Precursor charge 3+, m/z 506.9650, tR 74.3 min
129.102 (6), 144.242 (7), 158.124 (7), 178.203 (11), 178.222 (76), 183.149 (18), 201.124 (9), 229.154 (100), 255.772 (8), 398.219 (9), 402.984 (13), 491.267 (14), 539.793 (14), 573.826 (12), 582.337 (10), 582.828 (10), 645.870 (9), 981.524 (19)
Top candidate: FLHGK(gg)LGNPIVPL (moderate)
Measured neutral mass: 1517.873 Da
Matched peaks: y2 (229.15), b8 (981.52), b9²⁺ (539.79), b8²⁺ (491.27), b3 (398.22), b11²⁺ (645.87)

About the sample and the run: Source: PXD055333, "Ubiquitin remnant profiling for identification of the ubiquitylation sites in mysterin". Species sampled: Homo sapiens. Sample conditions: strain: HEK293T; material: cells; genotype: mysterin wild type overexpression; extract: K-ε-GG ubiquitin remnant peptide enrichment. For digestion, trypsin was used. MS instrument: Orbitrap Fusion Lumos | fragmentation: HCD.